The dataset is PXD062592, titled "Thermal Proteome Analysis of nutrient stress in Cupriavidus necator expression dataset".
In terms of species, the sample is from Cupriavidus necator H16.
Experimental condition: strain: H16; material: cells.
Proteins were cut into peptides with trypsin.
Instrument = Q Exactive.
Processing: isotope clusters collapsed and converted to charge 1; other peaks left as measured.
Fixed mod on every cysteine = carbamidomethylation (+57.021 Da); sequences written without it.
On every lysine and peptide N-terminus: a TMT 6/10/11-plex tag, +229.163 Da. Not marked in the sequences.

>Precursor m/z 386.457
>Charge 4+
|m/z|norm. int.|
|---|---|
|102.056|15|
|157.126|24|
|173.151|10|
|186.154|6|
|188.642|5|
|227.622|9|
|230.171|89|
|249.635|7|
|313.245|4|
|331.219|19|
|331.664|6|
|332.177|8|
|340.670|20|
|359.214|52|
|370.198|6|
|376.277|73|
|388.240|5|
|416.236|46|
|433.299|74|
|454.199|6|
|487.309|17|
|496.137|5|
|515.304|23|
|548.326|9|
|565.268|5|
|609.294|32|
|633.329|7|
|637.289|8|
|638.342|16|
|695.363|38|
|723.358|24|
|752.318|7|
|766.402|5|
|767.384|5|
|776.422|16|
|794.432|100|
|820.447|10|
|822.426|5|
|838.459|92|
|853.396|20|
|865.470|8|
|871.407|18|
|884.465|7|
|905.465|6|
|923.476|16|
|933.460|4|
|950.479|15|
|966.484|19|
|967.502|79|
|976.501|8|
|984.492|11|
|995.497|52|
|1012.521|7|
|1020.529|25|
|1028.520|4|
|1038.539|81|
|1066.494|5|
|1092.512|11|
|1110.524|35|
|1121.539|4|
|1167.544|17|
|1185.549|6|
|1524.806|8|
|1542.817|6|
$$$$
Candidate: no reliable match